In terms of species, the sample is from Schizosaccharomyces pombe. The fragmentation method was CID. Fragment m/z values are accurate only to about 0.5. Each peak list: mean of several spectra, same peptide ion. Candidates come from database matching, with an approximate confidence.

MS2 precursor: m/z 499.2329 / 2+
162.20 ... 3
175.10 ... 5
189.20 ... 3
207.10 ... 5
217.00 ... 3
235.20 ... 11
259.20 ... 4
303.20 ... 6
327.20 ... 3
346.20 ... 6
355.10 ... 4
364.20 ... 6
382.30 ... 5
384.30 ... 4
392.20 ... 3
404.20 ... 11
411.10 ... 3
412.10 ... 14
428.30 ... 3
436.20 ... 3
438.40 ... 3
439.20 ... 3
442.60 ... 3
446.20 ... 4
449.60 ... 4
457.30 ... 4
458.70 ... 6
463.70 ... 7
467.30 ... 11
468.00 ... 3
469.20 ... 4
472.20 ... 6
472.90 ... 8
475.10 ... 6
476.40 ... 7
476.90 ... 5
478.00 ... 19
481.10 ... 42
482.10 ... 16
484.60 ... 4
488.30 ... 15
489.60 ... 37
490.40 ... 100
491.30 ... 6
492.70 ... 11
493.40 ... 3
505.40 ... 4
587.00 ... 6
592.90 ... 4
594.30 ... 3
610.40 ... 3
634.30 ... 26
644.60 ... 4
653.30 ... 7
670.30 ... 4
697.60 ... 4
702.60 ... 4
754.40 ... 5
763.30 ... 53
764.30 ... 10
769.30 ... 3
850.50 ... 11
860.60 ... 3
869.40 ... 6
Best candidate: FSEETTQR
Certainty: confident
From protein: Cell division control protein 45 homolog (sna41, O74113)
Species: Schizosaccharomyces pombe
Peaks accounted for:
175.10	y1
207.10	a2
217.00	b2-H2O
235.20	b2
303.20	y2
346.20	b3-H2O
364.20	b3
404.20	y3
475.10	b4-H2O
488.30	y4-NH3
490.40	parent-H2O^2
594.30	b5
634.30	y5
763.30	y6
764.30	y6 iso1
850.50	y7